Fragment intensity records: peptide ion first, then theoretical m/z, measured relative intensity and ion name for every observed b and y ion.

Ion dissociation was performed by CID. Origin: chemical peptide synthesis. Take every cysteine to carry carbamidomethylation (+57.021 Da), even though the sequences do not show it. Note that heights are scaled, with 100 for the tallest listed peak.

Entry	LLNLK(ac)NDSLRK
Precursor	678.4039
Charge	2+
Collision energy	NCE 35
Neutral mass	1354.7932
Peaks
227.175,6 b2|303.214,7 y2|341.218,21 b3|416.298,4 y3|427.243,2 b7^2|451.756,3 y7^2|454.302,6 b4|470.759,2 b8^2|503.330,40 y4|508.298,12 y8^2
527.301,4 b9^2|565.320,100 y9^2|605.351,8 b10^2|618.357,15 y5|621.862,31 y10^2|624.408,17 b5|732.400,44 y6|738.451,5 b6|853.478,16 b7|902.505,51 y7
940.510,4 b8|1015.589,21 y8|1053.594,2 b9|1129.632,25 y9|1209.695,15 b10|1242.716,1 y10

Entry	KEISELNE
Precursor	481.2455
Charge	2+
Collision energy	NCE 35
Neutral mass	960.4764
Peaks
148.060,25 y1|258.145,3 b2|262.103,61 y2|350.697,8 b6^2|371.229,81 b3|375.187,37 y3|407.719,15 b7^2|458.261,59 b4|504.230,10 y4|587.304,61 b5
591.262,47 y5|700.388,95 b6|704.346,10 y6|814.430,100 b7

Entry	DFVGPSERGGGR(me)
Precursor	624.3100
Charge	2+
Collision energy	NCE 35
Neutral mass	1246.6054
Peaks
263.103,3 b2|360.199,2 y4|415.217,2 y8^2|443.728,4 y9^2|493.262,3 y10^2|516.245,3 b5|566.797,100 y11^2

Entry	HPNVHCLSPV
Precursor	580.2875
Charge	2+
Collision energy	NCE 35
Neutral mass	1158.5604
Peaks
215.139,100 y2|235.119,18 b2|302.171,29 y3|373.164,5 b6^2|406.210,2 y7^2|415.255,4 y4|429.706,5 b7^2|448.230,8 b4|463.232,2 y8^2|473.222,30 b8^2
511.758,45 y9^2|521.748,31 b9^2|585.289,3 b5|712.345,9 y6|745.320,8 b6|858.404,37 b7|925.456,13 y8|945.436,92 b8|1022.509,9 y9

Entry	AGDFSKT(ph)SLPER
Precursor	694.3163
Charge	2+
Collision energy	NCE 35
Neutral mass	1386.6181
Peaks
244.093,6 b3|303.648,2 b6^2|304.162,2 y2|391.161,6 b4|391.676,2 y6^2|401.214,100 y3|455.723,3 y7^2|478.193,20 b5|499.239,7 y8^2|514.298,27 y4
542.739,2 b10^2|572.774,45 y9^2|601.330,98 y5|606.288,38 b6|607.260,7 b11^2|630.287,27 y10^2|658.798,9 y11^2|782.344,12 y6|787.302,4 b7|874.334,3 b8
910.439,7 y7|987.418,33 b9|997.471,14 y8|1144.540,2 y9|1213.514,6 b11

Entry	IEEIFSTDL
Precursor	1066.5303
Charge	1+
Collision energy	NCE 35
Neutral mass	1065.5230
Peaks
372.177,10 b3|485.261,8 b4|582.277,23 y5|632.329,28 b5|695.361,11 y6|719.361,18 b6|820.409,17 b7|824.404,11 y7|935.436,100 b8|953.446,2 y8

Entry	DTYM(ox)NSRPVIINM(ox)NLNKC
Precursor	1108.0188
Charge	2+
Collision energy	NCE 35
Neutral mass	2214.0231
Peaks
648.313,6 y5|795.349,6 y6|844.932,22 y14^2|884.357,22 b7|897.929,11 b15^2|909.392,22 y7|918.450,6 y15^2|954.951,11 b16^2|999.982,17 y16^2|1018.998,100 b17^2
1022.476,39 y8|1050.505,100 y17^2|1080.478,39 b9|1135.560,6 y9|1193.562,39 b10|1306.646,50 b11|1331.681,17 y11|1420.689,17 b12|1567.724,6 b13|1681.767,6 b14
1794.851,6 b15

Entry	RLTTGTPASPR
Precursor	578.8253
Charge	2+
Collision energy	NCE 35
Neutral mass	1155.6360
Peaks
175.119,14 y1|272.172,14 y2|527.294,43 y5|630.357,43 b6|685.363,14 y7|786.410,14 y8|798.447,43 b8|885.479,100 b9|887.458,43 y9|1000.542,71 y10

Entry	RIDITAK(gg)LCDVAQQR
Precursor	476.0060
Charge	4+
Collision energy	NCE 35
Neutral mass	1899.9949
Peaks
175.119,3 y1|216.122,3 y3^2|249.655,1 b4^2|251.640,18 y4^2|300.179,20 b5^2|301.174,8 y5^2|303.178,15 y2|335.698,4 b6^2|342.542,1 b8^3|358.688,4 y6^2
385.219,10 b3|395.885,4 b9^3|411.212,6 y9^3|431.236,55 y3|434.227,16 b10^3|434.891,15 y10^3|438.703,32 y7^2|456.767,57 b7^2|467.250,58 b11^3|468.574,16 y11^3
490.929,33 b12^3|495.245,24 y8^2|498.303,31 b4|502.273,100 y4|506.268,3 y12^3|513.309,16 b8^2|533.615,6 b13^3|544.611,3 y13^3|576.302,6 b14^3|582.305,24 y14^3
593.324,15 b9^2|599.351,18 b5|601.342,19 y5|616.314,26 y9^2|650.838,95 b10^2|651.833,89 y10^2|670.388,14 b6|700.372,29 b11^2|702.357,14 y11^2|716.369,4 y6
735.890,6 b12^2

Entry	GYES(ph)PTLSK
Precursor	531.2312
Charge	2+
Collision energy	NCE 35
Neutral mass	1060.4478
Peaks
221.092,76 b2|234.145,48 y2|273.168,1 y5^2|347.229,27 y3|350.135,17 b3|356.667,4 y6^2|421.189,78 y7^2|448.277,8 y4|502.720,46 y8^2|517.133,19 b4
545.329,54 y5|614.186,10 b5|712.328,100 y6|715.233,12 b6|828.318,10 b7|841.370,70 y7|915.350,9 b8

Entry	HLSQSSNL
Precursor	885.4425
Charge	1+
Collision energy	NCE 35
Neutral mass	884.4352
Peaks
251.150,9 b2|333.177,2 y3|338.182,10 b3|420.209,22 y4|466.241,25 b4|548.267,12 y5|553.273,36 b5|635.299,86 y6|640.305,26 b6|748.384,20 y7
754.348,100 b7

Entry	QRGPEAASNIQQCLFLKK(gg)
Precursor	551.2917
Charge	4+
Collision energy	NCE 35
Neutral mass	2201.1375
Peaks
251.671,2 y3^2|261.156,22 y1|284.646,14 b5^2|285.167,7 b2|320.164,18 b6^2|325.205,14 y4^2|342.188,24 b3|350.864,9 y7^3|355.683,50 b7^2|381.747,10 y5^2
389.251,24 y2|393.550,7 y8^3|399.199,22 b8^2|431.245,14 y9^3|439.241,6 b4|456.220,57 b9^2|461.763,14 y6^2|469.259,19 y10^3|498.270,41 y11^3|502.335,40 y3
512.762,77 b10^2|521.949,17 y12^3|525.792,43 y7^2|568.284,40 b5|576.791,27 b11^2|588.642,48 y14^3|589.821,72 y8^2|620.993,7 y15^3|639.321,32 b6|640.821,22 b12^2
646.363,35 y9^2|649.403,80 y4|692.034,20 y17^3|703.385,56 y10^2|710.358,22 b7|720.836,29 b13^2|746.901,100 y11^2|762.487,24 y5|777.378,21 b14^2|782.419,30 y12^2
797.390,7 b8|817.938,26 y13^2|850.912,9 b15^2|907.454,3 b16^2|911.433,4 b9|922.518,15 y6|930.985,1 y15^2|1024.517,3 b10|1050.576,5 y7

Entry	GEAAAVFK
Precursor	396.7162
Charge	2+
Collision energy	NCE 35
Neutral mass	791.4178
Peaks
147.113,14 y1|187.071,39 b2|258.108,11 b3|294.181,6 y2|303.684,3 y6^2|329.146,5 b4|368.205,2 y7^2|464.287,24 y4|499.251,4 b6|535.324,23 y5
606.361,100 y6|646.320,2 b7